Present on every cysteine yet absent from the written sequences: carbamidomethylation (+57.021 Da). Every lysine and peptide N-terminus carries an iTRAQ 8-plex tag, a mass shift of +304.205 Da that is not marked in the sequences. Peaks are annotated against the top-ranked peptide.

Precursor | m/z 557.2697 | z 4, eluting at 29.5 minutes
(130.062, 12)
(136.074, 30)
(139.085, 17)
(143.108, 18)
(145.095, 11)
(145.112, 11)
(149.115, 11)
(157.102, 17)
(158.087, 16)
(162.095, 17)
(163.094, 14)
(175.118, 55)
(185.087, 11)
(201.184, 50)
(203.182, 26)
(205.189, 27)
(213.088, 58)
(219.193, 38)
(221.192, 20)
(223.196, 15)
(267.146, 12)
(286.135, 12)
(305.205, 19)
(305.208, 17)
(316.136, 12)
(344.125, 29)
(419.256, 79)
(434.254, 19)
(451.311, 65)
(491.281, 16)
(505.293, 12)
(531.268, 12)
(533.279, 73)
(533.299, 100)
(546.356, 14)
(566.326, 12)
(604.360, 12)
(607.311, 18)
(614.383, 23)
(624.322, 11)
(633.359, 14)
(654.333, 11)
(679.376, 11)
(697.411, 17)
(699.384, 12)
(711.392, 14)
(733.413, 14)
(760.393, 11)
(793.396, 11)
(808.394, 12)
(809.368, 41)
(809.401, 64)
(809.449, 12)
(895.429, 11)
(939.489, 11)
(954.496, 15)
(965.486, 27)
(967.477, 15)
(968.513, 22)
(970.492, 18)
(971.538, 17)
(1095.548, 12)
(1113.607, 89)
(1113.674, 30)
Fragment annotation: 136.074 imm(Y) | 419.256 b1 | 533.299 b2 | 614.383 y2 | 733.413 b4
Leading candidate: NNVTPDMMEEM(ox)YK, possible; or NNVTPDMM(ox)EEMYK, unlikely; or NNVTPDM(ox)MEEMYK, unlikely
Protein's organism: Felis catus

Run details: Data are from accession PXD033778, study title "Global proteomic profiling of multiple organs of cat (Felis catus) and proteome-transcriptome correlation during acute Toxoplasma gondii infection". The sample originates from Felis catus. enzyme=trypsin. The instrument was TripleTOF 5600.